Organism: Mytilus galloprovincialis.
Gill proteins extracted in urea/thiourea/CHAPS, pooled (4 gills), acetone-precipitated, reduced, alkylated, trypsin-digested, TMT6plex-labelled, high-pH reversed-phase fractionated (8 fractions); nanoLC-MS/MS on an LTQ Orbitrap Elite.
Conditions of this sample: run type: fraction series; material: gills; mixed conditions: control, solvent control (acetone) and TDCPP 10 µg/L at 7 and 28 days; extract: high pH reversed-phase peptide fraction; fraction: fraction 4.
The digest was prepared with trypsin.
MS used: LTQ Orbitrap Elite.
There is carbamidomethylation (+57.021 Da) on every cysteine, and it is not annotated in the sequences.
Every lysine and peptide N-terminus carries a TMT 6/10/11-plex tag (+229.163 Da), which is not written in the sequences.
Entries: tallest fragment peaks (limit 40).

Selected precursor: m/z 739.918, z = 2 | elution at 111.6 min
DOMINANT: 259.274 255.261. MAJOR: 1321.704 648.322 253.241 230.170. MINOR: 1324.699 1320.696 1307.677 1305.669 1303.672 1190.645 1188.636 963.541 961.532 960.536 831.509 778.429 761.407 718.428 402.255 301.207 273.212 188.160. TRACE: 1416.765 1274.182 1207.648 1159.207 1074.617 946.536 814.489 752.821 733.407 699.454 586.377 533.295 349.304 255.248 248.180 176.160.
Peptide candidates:
#1 ATMDIKIDN | 0.98
Modified residues: only the fixed ones
Theoretical neutral mass: 1477.8216 Da
Share of listed intensity explained: 29%
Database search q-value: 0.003
Source protein: Uncharacterized protein (MGAL_10B077567, A0A8B6HIV7)
Protein positions: 582-590
Species: Mytilus galloprovincialis
Residues the ladder does not order: K6-N9
Marked peaks:
ion	m/z
whole tag	230.17
b4	648.32
b5	761.41
b1	301.21
y4	718.43
a1	273.21
b2	402.26
y5	831.51
y6	946.54
y5-NH3	814.49
b3	533.30
a5	733.41